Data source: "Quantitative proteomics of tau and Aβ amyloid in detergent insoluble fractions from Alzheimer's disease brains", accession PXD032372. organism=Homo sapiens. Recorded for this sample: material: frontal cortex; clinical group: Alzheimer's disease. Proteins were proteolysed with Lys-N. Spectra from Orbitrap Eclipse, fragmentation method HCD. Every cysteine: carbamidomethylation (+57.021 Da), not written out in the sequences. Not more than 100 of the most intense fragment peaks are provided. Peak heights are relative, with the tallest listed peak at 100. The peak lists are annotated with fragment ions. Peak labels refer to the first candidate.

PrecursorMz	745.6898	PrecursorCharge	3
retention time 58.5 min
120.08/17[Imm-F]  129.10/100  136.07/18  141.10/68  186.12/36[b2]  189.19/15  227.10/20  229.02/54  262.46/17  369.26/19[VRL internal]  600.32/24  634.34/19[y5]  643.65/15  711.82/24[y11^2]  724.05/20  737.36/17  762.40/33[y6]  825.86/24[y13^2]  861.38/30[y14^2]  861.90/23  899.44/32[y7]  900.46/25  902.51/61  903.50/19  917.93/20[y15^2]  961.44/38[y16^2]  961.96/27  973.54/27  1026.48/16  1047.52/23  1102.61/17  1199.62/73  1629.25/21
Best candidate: GKQSIAIDDCTFHQCVRLS
Est. probability: 99%
Runners-up: n/a
PTMs: only the fixed ones; Explained intensity: 29%; Bond coverage: 9 of 18; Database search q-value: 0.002; Species: Homo sapiens; Measured neutral mass: 2234.048 Da; Termini: one end was not made by the enzyme